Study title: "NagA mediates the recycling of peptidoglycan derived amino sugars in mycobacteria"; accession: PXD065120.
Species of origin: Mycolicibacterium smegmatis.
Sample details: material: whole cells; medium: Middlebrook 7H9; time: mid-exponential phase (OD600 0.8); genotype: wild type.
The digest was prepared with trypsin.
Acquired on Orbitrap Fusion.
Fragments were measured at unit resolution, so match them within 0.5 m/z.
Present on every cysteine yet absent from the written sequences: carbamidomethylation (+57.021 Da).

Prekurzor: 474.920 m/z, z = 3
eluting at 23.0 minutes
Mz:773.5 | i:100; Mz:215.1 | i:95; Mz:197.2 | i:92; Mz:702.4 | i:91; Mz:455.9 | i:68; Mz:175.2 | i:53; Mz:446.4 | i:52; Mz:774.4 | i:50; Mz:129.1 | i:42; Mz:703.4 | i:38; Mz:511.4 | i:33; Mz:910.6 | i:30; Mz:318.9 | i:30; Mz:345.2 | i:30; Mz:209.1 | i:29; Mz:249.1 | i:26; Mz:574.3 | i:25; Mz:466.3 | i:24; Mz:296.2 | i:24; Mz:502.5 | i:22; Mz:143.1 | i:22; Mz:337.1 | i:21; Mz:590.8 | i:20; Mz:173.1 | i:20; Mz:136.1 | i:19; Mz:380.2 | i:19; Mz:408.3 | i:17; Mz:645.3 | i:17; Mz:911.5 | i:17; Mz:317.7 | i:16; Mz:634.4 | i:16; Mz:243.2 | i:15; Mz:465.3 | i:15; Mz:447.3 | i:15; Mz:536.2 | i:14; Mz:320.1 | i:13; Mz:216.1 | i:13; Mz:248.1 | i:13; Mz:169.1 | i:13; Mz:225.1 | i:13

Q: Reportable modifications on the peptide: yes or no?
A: The answer is no.

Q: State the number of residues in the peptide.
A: 14 amino acid residues.

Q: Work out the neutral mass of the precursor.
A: That works out to 1421.738 Da: (m/z − 1.00728) × 3.

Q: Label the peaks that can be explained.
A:
y1+: 175.2
y3+: 345.2
y3++: 173.1
y4+: 446.4
y5+: 574.3
y6+: 645.3
y7+: 702.4
y8+: 773.5
y9+: 910.6
y9++: 455.9
y12++: 590.8
b2+: 243.2
b2-H2O+: 225.1
b3-H2O+: 296.2
a2+: 215.1
y4+ M+1: 447.3
y7+ M+1: 703.4
y8+ M+1: 774.4
y9+ M+1: 911.5

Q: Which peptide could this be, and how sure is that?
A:
1. EIAAQHAGAQTGIR	99%

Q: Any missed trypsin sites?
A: Zero.

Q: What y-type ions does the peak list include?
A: y1, y3, y4, y5, y6, y7, y8, y9 and y12.

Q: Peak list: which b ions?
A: b2.